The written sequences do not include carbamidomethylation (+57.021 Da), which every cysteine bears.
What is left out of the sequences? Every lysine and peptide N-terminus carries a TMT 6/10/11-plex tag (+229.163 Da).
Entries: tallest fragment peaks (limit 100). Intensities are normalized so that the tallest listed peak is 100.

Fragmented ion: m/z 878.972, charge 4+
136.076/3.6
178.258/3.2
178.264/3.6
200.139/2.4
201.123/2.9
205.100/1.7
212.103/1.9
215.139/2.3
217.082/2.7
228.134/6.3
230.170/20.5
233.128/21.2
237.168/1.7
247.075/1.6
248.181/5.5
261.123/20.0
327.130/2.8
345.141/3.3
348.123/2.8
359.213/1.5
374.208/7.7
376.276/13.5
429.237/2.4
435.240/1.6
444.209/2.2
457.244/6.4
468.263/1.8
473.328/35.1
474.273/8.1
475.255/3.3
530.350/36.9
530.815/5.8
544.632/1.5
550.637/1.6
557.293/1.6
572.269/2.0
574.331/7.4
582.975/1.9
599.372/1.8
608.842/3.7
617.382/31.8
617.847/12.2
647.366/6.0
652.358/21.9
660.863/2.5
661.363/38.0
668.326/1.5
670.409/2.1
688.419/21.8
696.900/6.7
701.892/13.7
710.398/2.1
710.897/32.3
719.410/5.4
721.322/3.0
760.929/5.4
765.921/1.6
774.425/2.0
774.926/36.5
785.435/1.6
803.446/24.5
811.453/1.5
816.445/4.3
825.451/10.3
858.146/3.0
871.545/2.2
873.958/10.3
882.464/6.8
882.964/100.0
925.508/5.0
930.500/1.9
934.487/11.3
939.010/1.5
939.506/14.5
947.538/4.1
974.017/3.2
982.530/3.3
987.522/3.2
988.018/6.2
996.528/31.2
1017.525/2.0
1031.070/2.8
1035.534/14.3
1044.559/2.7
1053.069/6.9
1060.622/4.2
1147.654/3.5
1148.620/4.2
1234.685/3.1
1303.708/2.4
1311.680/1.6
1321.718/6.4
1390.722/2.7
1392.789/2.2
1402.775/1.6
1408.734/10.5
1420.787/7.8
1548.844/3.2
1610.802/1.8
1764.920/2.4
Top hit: AKCELSSSVQTDINLPYLTMDASGPK
Probability: 99%
Next best: none
Mods: only the fixed ones; Matched intensity: 88%; Backbone bonds with an ion: 22 of 25; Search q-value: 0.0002; Observed mass: 3511.859 Da
Peak annotations: [(882.964, "b12^2"), (661.363, "b8^2"), (530.350, "y3"), (774.926, "b10^2"), (473.328, "y2"), (710.897, "b9^2"), (617.382, "y4"), (996.528, "b14^2"), (803.446, "y6"), (652.358, "b8-H2O^2"), (688.419, "y5"), (233.128, "int PY-CO"), (230.170, "tag ion"), (261.123, "int PY"), (939.506, "b13^2"), (1035.534, "y8"), (701.892, "b9-H2O^2"), (376.276, "y1"), (617.847, "b7^2"), (934.487, "y7"), (1408.734, "y11"), (873.958, "b12-H2O^2"), (825.451, "b11^2"), (474.273, "b4^2"), (1420.787, "b9"), (374.208, "int LPY"), (574.331, "b6^2"), (1053.069, "b15^2"), (1321.718, "b8"), (228.134, "int VQ"), (988.018, "b14-NH3^2"), (530.815, "b5^2"), (816.445, "b11-H2O^2"), (1148.620, "y9"), (1060.622, "b5"), (947.538, "b4"), (608.842, "b7-H2O^2"), (136.076, "Imm-Y"), (1147.654, "b6"), (475.255, "int PYLT"), (345.141, "int QTD"), (974.017, "y16-H2O^2"), (987.522, "b14-H2O^2"), (1548.844, "b10"), (1234.685, "b7"), (721.322, "int PYLTMD"), (201.123, "int LS"), (327.130, "int QTD-H2O"), (348.123, "int TMD"), (1390.722, "y11-H2O"), (1044.559, "b15-NH3^2"), (217.082, "int TD"), (1764.920, "b12"), (200.139, "int VQ-CO"), (1303.708, "b8-H2O"), (215.139, "int LT"), (1392.789, "a9"), (444.209, "int VQTD"), (670.409, "y5-H2O"), (1017.525, "y8-H2O"), (599.372, "y4-H2O"), (237.168, "y2^2"), (765.921, "b10-H2O^2"), (1402.775, "b9-H2O"), (247.075, "int MD"), (785.435, "y6-H2O"), (1311.680, "y10")]

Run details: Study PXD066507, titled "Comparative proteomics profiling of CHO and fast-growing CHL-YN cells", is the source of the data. This sample is of Cricetulus griseus origin. Recorded for this sample: tmt channels: CHO-K1-IgG cells, CHL-YN-IgG cells, lung tissue (triplicates); fraction: 12. The protease here was trypsin. Precursors were fragmented using HCD; instrument: Orbitrap Fusion Lumos.